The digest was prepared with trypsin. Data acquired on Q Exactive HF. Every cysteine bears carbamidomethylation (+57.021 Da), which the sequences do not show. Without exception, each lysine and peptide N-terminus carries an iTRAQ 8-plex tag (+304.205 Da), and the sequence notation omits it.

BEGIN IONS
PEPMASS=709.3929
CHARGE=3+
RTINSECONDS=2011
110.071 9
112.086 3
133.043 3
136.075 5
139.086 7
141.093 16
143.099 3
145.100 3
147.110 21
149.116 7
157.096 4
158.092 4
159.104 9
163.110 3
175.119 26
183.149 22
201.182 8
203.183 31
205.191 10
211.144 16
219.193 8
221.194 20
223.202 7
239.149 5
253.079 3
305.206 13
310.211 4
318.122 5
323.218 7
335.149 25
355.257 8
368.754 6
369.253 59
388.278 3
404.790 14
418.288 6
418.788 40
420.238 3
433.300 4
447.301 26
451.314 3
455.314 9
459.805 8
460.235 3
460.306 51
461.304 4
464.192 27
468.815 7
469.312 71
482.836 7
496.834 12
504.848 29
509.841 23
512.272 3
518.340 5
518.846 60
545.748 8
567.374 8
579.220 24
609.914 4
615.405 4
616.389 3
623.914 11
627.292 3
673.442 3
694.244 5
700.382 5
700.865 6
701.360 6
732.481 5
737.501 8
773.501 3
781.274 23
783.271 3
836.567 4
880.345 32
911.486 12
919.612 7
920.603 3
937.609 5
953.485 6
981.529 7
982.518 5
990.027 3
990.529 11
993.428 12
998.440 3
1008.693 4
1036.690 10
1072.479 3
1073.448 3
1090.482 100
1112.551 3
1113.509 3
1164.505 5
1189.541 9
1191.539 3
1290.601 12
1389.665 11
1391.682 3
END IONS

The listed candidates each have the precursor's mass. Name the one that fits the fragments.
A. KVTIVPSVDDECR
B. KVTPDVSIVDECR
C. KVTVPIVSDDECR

Pick C, KVTVPIVSDDECR.

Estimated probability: 99%
Explained peaks: 112.086 immonium R-NH3, 133.043 immonium C(cam), 158.092 y1-NH3, 175.119 y1, 183.149 internal-PI-CO, 211.144 internal-PI, 310.211 internal-VPI, 318.122 y2-NH3, 335.149 y2, 369.253 b1++, 418.788 b2++, 460.306 b3-H2O++, 464.192 y3, 469.312 b3++, 509.841 b4-H2O++, 512.272 internal-PIVSD, 518.846 b4++, 545.748 y9++, 567.374 b5++, 579.220 y4, 615.405 b6-NH3++, 623.914 b6++, 627.292 internal-PIVSDD, 673.442 b7++, 694.244 y5, 737.501 b1, 781.274 y6, 836.567 b2, 880.345 y7, 919.612 b3-H2O, 920.603 b3-NH3, 937.609 b3, 993.428 y8, 1008.693 a4, 1036.690 b4, 1072.479 y9-H2O, 1073.448 y9-NH3, 1090.482 y9, 1189.541 y10, 1290.601 y11, 1389.665 y12